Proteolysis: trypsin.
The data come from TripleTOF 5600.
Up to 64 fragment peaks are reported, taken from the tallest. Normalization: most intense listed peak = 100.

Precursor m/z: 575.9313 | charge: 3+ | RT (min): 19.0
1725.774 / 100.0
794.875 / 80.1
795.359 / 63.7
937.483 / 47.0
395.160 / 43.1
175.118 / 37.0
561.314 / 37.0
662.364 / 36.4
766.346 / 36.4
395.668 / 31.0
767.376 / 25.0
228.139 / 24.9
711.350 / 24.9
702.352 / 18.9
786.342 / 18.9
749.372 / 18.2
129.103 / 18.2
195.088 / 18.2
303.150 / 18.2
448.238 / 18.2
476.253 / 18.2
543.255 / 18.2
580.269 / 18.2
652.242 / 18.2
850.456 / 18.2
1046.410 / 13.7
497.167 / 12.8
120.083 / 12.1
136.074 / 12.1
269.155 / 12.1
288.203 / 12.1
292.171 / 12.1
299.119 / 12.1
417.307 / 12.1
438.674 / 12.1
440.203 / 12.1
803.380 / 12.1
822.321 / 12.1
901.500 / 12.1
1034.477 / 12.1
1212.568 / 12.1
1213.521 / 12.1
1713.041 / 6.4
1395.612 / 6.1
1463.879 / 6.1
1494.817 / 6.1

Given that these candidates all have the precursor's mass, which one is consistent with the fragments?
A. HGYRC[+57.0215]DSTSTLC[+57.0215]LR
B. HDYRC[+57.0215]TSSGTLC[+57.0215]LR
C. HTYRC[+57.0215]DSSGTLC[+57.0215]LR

A. b and y ions that find a matching peak: 12 for A, 6 for B and 6 for C.

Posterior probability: 0.99
Assigned peaks:
* 1725.774 = parent
* 794.875 = y13 2+
* 937.483 = y8
* 395.160 = b6 2+
* 175.118 = y1
* 561.314 = y4
* 662.364 = y5
* 766.346 = y12 2+
* 786.342 = y13-NH3 2+
* 195.088 = b2
* 448.238 = y3
* 850.456 = y7
* 1046.410 = b9-H2O
* 136.074 = immonium Y
* 288.203 = y2
* 438.674 = b7 2+
* 1034.477 = y9-H2O